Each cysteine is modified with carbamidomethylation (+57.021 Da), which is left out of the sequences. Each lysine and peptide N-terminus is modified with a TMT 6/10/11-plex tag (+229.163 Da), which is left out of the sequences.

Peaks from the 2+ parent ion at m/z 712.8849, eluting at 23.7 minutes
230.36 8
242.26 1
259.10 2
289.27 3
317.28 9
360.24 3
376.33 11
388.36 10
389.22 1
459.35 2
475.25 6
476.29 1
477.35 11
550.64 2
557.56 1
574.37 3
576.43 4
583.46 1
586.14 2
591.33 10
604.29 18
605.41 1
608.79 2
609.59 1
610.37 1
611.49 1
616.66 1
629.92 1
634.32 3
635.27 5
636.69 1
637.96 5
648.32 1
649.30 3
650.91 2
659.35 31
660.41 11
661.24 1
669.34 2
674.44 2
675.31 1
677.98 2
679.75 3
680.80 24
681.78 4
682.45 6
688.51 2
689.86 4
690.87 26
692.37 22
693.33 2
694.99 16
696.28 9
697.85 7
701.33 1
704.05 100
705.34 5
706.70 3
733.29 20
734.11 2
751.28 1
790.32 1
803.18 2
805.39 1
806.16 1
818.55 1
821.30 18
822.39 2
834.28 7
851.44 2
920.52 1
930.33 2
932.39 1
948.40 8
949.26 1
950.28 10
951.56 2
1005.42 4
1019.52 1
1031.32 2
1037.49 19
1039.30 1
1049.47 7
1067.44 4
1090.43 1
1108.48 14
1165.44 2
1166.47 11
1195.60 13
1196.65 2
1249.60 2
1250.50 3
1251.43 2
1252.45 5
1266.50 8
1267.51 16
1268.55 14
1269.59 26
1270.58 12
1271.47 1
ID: SASEETNTK, probability 99%
Monoisotopic mass: 1423.7560 Da | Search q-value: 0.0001 | Species: Mus musculus | Order not shown by the fragments: none
Peak annotations: 289.27 -> a1; 317.28 -> b1; 360.24 -> a2; 376.33 -> y1; 388.36 -> b2; 389.22 -> b2 isotope; 475.25 -> b3; 476.29 -> b3 isotope; 477.35 -> y2; 574.37 -> y3-NH3; 591.33 -> y3; 604.29 -> b4; 605.41 -> b4 isotope; 674.44 -> y4-H2O; 692.37 -> y4; 693.33 -> y4 isotope; 704.05 -> precursor-H2O++; 705.34 -> a5; 733.29 -> b5; 734.11 -> b5 isotope; 821.30 -> y5; 822.39 -> y5 isotope; 834.28 -> b6; 948.40 -> b7; 949.26 -> b7 isotope; 950.28 -> y6; 1037.49 -> y7; 1049.47 -> b8; 1108.48 -> y8

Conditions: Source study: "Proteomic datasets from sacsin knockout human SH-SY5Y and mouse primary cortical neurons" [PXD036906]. Species sampled: Mus musculus. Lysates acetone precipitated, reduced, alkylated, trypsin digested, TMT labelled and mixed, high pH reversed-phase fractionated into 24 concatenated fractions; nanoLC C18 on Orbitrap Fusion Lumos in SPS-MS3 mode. Proteins were digested with trypsin. The spectra were recorded with CID fragmentation. Low-resolution MS/MS; allow 0.5 m/z on fragment masses.